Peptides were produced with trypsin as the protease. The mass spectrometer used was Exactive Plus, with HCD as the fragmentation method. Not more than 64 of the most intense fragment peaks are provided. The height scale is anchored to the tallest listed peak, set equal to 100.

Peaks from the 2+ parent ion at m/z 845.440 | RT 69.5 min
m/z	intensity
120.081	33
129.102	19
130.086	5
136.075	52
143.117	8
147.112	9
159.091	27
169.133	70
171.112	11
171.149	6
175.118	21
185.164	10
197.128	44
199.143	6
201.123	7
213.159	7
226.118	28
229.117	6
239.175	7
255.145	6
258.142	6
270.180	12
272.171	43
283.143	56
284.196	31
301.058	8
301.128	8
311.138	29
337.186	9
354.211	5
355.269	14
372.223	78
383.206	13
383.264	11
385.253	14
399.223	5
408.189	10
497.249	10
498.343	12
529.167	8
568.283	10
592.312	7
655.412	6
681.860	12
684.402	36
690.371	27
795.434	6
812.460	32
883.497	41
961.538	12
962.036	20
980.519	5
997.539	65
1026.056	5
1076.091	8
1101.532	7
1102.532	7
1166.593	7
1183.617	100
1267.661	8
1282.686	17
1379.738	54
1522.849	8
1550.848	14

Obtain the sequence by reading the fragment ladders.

The precursor's neutral mass is 1688.865 Da, given m/z 845.440 and charge 2+.

y fragments, read from the C-terminus, starting with one water and one proton (19.018):
y1 175.118: +156.100 = R
y2 272.171: +97.053 = P
y3 385.253: +113.082 = L/I
y4 498.343: +113.090 = L/I
y6 684.402: +186.059 = tentatively A + D, or E + G, order unknown
y7 812.460: +128.058 = Q
y8 883.497: +71.037 = A
y9 997.539: +114.042 = N
y10 1183.617: +186.078 = W
y11 1282.686: +99.069 = V
y12 1379.738: +97.052 = P
What remains between the final y ion and the whole peptide (MH+)? 310.13 = tentatively F + Y, order unknown

b ions read from the N-terminal end; the starting point is a proton (1.007):
b2 311.138: +310.131 = tentatively F + Y, order unknown
b3 408.189: +97.051 = P

Partial sequence: (310.131 Da)PVWNAQ(186.059 Da)LLPR. Any L could be I.

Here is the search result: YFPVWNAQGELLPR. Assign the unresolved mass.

YF weighs 310.132, for the gap of 310.131.
GE weighs 186.064, for the gap of 186.059.
Its calculated mass is 1688.867 Da, and the precursor gives 1688.865.

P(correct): 99%
Assignments: immonium F at 120.081, immonium Y at 136.075, immonium W at 159.091, int(PV-28) at 169.133, y1 at 175.118, int(PV) at 197.128, y2-17 at 255.145, y2 at 272.171, a2 at 283.143, int(WN) at 301.128, b2 at 311.138, int(PVW) at 383.206, y3 at 385.253, b3 at 408.189, int(PVWN) at 497.249, y4 at 498.343, int(PVWNA) at 568.283, y10^2 at 592.312, y12-17^2 at 681.860, y6 at 684.402, y12^2 at 690.371, y7-17 at 795.434, y7 at 812.460, y8 at 883.497, y9-17 at 980.519, y9 at 997.539, y10-17 at 1166.593, y10 at 1183.617, y11 at 1282.686, y12 at 1379.738